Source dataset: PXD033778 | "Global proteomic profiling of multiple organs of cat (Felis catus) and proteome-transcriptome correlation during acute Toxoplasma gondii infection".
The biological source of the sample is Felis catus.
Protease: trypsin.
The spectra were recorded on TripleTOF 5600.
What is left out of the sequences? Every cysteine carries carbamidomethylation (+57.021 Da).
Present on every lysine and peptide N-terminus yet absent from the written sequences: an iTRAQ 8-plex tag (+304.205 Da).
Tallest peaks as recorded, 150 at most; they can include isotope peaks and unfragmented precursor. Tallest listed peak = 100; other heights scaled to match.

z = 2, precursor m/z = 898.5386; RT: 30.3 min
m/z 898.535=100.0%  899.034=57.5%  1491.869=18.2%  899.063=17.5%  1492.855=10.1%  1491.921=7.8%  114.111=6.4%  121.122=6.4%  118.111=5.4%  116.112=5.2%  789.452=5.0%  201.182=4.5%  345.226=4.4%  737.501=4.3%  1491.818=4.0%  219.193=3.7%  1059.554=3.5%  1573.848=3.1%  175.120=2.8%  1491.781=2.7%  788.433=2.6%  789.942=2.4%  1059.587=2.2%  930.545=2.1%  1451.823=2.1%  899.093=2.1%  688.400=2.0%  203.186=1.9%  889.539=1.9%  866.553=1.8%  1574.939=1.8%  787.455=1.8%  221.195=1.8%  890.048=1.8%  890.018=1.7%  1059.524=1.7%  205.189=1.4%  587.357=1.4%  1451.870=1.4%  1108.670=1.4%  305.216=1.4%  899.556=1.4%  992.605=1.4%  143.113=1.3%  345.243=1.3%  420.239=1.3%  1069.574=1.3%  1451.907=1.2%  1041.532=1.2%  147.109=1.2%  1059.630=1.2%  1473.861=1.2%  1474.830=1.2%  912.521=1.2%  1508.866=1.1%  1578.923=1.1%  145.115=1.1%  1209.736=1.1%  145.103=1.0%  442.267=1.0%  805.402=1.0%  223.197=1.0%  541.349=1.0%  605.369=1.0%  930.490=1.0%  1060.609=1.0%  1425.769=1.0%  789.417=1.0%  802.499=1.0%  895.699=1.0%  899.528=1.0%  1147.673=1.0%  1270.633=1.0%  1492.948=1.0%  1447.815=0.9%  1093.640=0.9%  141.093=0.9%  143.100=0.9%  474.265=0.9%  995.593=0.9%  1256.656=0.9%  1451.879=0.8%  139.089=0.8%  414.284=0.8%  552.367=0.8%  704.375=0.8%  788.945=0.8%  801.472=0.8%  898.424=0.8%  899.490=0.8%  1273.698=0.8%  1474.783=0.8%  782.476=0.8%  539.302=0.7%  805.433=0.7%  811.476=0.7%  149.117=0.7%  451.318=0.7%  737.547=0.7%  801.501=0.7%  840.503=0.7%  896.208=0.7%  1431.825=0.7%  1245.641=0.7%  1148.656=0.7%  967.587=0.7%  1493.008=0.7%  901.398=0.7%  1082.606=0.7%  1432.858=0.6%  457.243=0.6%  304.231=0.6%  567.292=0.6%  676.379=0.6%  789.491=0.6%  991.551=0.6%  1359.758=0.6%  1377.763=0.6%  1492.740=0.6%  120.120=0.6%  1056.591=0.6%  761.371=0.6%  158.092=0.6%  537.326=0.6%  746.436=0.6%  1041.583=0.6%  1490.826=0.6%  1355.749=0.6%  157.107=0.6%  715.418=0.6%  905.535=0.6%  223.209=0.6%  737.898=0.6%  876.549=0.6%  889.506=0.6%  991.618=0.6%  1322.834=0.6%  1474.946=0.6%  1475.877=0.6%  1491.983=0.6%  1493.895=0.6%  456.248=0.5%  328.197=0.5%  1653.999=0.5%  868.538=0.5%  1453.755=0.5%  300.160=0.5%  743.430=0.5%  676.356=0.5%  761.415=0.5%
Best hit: KEELTLEGIR (0.99)
PTMs: only the fixed ones; Formula: C65[13C]14H138N20[15N]2O24; Share of listed intensity explained: 60%; Backbone bonds with an ion: 9 of 9; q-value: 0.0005; Species: Felis catus; Measured neutral mass: 1795.063 Da; Residues the ladder does not order: none
Peaks accounted for: 114.111 (tag reporter), 116.112 (tag reporter), 118.111 (tag reporter), 120.120 (tag reporter), 121.122 (tag reporter), 157.107 (y1-H2O+), 158.092 (y1-NH3+), 175.120 (y1+), 328.197 (y3-NH3+), 345.226 (y3+), 456.248 (y4-H2O+), 457.243 (y4-NH3+), 474.265 (y4+), 587.357 (y5+), 605.369 (b5++), 688.400 (y6+), 737.501 (b1+), 746.436 (b8-NH3++), 801.472 (y7+), 811.476 (b9++), 866.553 (b2+), 889.539 (precursor-H2O++), 890.018 (precursor-NH3++), 890.048 (precursor-H2O++ isotope), 898.535 (precursor++), 899.034 (precursor++ isotope), 912.521 (y8-H2O+), 967.587 (a3+), 995.593 (b3+), 1059.554 (y9+), 1108.670 (b4+), 1209.736 (b5+), 1322.834 (b6+), 1451.870 (b7+), 1491.869 (b8-NH3+), 1508.866 (b8+)